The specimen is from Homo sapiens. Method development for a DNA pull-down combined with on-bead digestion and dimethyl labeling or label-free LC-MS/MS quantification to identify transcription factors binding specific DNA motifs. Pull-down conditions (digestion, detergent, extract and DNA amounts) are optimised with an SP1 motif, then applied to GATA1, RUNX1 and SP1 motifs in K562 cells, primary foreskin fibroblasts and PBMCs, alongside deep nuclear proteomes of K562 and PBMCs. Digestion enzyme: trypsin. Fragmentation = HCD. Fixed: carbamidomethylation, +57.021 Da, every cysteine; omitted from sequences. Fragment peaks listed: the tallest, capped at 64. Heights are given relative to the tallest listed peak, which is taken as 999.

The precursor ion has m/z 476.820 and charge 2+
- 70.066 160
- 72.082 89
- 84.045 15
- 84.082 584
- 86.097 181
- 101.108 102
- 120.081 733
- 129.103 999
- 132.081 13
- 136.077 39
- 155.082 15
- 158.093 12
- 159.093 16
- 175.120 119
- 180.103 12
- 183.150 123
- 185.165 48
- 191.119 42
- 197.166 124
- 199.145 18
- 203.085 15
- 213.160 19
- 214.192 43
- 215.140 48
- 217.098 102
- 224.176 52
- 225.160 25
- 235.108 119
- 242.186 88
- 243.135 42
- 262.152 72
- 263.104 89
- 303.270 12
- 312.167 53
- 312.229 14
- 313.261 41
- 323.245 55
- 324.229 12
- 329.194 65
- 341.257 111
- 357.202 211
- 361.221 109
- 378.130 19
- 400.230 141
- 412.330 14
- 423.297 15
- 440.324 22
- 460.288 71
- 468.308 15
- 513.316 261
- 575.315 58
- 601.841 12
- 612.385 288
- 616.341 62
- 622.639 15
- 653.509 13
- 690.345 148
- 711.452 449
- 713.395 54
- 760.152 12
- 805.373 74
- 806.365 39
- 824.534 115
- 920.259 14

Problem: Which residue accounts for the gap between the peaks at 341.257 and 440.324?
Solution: gap=99.067; residue=valine (V); residue mass=99.068

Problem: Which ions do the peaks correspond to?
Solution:
* 175.12 = y1
* 329.19 = y3
* 400.23 = y4
* 513.32 = y5
* 612.39 = y6
* 711.45 = y7
* 824.53 = y8
* 242.19 = b2
* 341.26 = b3
* 440.32 = b4
* 158.09 = y1-NH3
* 312.17 = y3-NH3
* 224.18 = b2-H2O
* 225.16 = b2-NH3
* 323.25 = b3-H2O
* 324.23 = b3-NH3
* 423.30 = b4-NH3
* 101.11 = a1
* 214.19 = a2
* 313.26 = a3
* 412.33 = a4
* 468.31 = precursor-NH3^2
* 312.23 = int(IVV)
* 70.07 = imm(P)
* 72.08 = imm(V)
* 84.08 = imm(K-NH3)
* 86.10 = imm(L/I)

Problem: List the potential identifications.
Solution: KIVVIAPGR - 0.99

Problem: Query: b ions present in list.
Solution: b2, b3 and b4.

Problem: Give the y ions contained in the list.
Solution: y1, y3, y4, y5, y6, y7 and y8.

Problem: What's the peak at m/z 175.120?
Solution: The peak at m/z 175.120 is the ion y1, which here means the last residue (R), charge 1+.

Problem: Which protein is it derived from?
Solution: SWI/SNF-related matrix-associated actin-dependent regulator of chromatin subfamily A-like protein 1 (SMARCAL1, Q9NZC9), residues 660 to 668.